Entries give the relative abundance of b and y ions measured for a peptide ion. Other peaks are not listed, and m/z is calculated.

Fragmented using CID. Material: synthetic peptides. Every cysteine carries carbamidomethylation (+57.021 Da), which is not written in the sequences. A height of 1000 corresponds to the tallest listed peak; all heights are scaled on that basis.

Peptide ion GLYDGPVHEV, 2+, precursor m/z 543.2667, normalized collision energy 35
171.113 : 60 = b2
334.176 : 130 = b3
384.188 : 140 = y3
449.203 : 420 = b4
458.214 : 1000 = y8^2
483.256 : 10 = y4
484.727 : 90 = b9^2
506.225 : 150 = b5
514.756 : 10 = y9^2
580.309 : 310 = y5
637.330 : 540 = y6
702.346 : 80 = b7
752.357 : 500 = y7
839.405 : 30 = b8
915.421 : 320 = y8
968.447 : 20 = b9

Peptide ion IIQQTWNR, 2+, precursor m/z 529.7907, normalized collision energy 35
175.119 : 30 = y1
227.175 : 258 = b2
288.648 : 30 = y4^2
289.162 : 182 = y2
355.234 : 212 = b3
416.707 : 742 = y6^2
473.249 : 151 = y7^2
475.241 : 333 = y3
483.293 : 121 = b4
576.289 : 348 = y4
584.340 : 151 = b5
704.347 : 606 = y5
770.420 : 76 = b6
832.406 : 1000 = y6
884.462 : 61 = b7
945.490 : 45 = y7

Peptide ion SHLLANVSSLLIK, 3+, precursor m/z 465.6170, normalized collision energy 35
147.113 : 20 = y1
225.098 : 20 = b2
243.686 : 20 = y4^2
260.197 : 50 = y2
287.202 : 20 = y5^2
318.677 : 70 = b6^2
330.718 : 130 = y6^2
368.211 : 530 = b7^2
373.281 : 50 = y3
380.252 : 130 = y7^2
411.727 : 290 = b8^2
437.274 : 80 = y8^2
451.266 : 40 = b4
455.243 : 20 = b9^2
486.365 : 60 = y4
511.785 : 30 = b10^2
522.303 : 50 = b5
568.327 : 120 = b11^2
573.397 : 350 = y5
624.869 : 130 = b12^2
636.346 : 360 = b6
660.429 : 1000 = y6
735.415 : 100 = b7
759.497 : 60 = y7

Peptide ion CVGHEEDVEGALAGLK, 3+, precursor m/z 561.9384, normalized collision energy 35
260.106 : 40 = b2
315.203 : 10 = y7^2
317.128 : 140 = b3
356.640 : 40 = b6^2
379.724 : 40 = y8^2
388.255 : 190 = y4
414.153 : 220 = b7^2
429.258 : 60 = y9^2
454.187 : 90 = b4
463.687 : 410 = b8^2
486.772 : 20 = y10^2
501.340 : 180 = y5
528.209 : 500 = b9^2
551.293 : 30 = y11^2
572.377 : 110 = y6
583.229 : 40 = b5
592.238 : 100 = b11^2
629.398 : 1000 = y7
648.780 : 110 = b12^2
684.344 : 100 = y13^2
712.272 : 180 = b6
758.441 : 550 = y8
762.389 : 10 = y15^2
769.351 : 90 = b15^2
827.299 : 240 = b7
857.509 : 30 = y9
926.367 : 220 = b8
972.536 : 20 = y10
1055.410 : 10 = b9

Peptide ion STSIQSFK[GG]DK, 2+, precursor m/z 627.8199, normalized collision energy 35
189.087 : 30 = b2
262.140 : 30 = y2
276.119 : 40 = b3
389.203 : 100 = b4
433.722 : 100 = y6^2
490.264 : 100 = y7^2
497.254 : 50 = b8^2
504.278 : 380 = y3
517.262 : 190 = b5
533.780 : 390 = y8^2
554.767 : 70 = b9^2
584.304 : 30 = y9^2
604.294 : 110 = b6
651.346 : 440 = y4
738.378 : 1000 = y5
751.362 : 100 = b7
866.437 : 850 = y6
979.521 : 110 = y7
993.500 : 20 = b8
1066.553 : 90 = y8
1108.527 : 30 = b9

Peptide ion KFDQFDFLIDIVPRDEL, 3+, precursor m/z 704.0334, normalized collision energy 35
315.166 : 20 = y5^2
421.243 : 20 = y7^2
478.756 : 10 = y8^2
519.256 : 10 = b4
521.256 : 40 = b8^2
532.273 : 20 = y4
535.298 : 40 = y9^2
577.798 : 60 = b9^2
591.840 : 20 = y10^2
629.325 : 1000 = y5
635.311 : 230 = b10^2
665.374 : 10 = y11^2
666.325 : 40 = b5
691.853 : 440 = b11^2
728.394 : 340 = y6
741.387 : 820 = b12^2
781.352 : 20 = b6
789.914 : 30 = b13^2
841.478 : 80 = y7
867.964 : 20 = b14^2
917.965 : 20 = y15^2
925.478 : 30 = b15^2
928.420 : 40 = b7
956.505 : 170 = y8
989.999 : 170 = b16^2
991.499 : 100 = y16^2
1041.504 : 100 = b8
1069.589 : 20 = y9
1154.588 : 30 = b9
1269.615 : 70 = b10
1382.699 : 20 = b11

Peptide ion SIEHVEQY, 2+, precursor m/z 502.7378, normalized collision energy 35
182.081 : 430 = y1
201.123 : 60 = b2
310.140 : 160 = y2
348.172 : 10 = b6^2
412.201 : 360 = b7^2
439.182 : 40 = y3
459.222 : 20 = y7^2
467.225 : 50 = b4
538.251 : 20 = y4
566.293 : 70 = b5
675.310 : 20 = y5
695.336 : 350 = b6
804.352 : 120 = y6
823.394 : 1000 = b7